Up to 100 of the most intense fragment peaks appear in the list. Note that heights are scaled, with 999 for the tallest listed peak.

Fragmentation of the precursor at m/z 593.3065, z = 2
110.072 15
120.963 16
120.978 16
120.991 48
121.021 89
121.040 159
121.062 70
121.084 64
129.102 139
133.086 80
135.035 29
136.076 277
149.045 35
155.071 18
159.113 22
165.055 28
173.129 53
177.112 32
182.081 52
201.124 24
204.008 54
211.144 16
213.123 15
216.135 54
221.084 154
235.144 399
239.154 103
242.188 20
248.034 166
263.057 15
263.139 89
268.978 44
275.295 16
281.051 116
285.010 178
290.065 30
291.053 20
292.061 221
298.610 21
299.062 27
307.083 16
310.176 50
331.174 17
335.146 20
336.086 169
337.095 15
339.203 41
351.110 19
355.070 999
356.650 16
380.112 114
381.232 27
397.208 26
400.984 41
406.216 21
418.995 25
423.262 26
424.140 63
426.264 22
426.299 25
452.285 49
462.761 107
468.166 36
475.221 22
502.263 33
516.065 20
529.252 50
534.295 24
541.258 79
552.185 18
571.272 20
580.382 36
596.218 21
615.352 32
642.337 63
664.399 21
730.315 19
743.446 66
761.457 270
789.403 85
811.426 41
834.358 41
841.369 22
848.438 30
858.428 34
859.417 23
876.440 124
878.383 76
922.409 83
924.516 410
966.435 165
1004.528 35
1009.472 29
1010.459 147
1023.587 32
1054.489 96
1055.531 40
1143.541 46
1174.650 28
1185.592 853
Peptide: RWADIFSKY
Probability correct: 90%
Mods: none
Theoretical neutral mass: 1184.5978 Da
Precursor error: +0.5 ppm
Organism: Homo sapiens
Order not fixed by the main ion series: R1-D4
Peak identities: 182.081 y1, 310.176 y2, 397.208 y3, 529.252 b4, 642.337 b5, 789.403 b6, 876.440 b7, 1004.528 b8, 858.428 b7-H2O, 859.417 b7-NH3, 848.438 a7, 136.076 immonium Y
Likely also present: YVYPLQLKY, 2+, precursor 593.83. Ions: 263.139 b2, 423.262 y3, 664.399 y5, 761.457 y6, 924.516 y7, 1023.587 y8

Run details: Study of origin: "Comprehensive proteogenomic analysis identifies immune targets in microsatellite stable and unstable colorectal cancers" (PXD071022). The sample under study is from Homo sapiens. The sample: material: primary tumor tissue (colon); clinical group: colorectal adenocarcinoma; extract: HLA class I peptides (W6/32 immunoprecipitation). These are peptides measured without any protease digest. Data acquired on Orbitrap Ascend.